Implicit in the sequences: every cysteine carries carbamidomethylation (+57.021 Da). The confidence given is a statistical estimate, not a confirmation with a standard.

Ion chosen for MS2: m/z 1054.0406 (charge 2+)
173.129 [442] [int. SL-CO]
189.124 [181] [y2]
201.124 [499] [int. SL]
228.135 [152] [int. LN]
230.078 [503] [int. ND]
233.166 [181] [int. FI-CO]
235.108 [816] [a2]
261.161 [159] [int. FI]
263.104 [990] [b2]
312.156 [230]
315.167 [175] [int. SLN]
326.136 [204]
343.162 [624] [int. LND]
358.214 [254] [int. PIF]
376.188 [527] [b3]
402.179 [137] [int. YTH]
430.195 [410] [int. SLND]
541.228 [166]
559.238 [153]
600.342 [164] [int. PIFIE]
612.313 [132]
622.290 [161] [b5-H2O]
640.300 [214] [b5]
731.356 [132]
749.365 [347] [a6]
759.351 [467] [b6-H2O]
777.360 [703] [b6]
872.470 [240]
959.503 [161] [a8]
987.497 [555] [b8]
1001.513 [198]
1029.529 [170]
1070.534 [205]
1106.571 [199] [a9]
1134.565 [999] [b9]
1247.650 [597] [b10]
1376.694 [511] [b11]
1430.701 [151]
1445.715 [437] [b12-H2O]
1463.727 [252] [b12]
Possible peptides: {"DFIYTHPIFIESLNDILG": 0.99}
Mods: none
Chemical formula: C100H147N21O29
Monoisotopic mass: 2106.0674 Da
Explained intensity: 86%
Bond coverage: 10 of 17
Protein's organism: Fusobacterium nucleatum
Measured neutral mass: 2106.067 Da

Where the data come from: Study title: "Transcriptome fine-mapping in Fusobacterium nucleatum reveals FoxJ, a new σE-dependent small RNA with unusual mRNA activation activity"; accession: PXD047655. Organism: Fusobacterium nucleatum subsp. nucleatum ATCC 23726. Recorded for this sample: strain: ATCC 23726; material: cells; genome: NZ_CP028109.1. The digesting enzyme was trypsin. Acquisition: HCD on Orbitrap Fusion.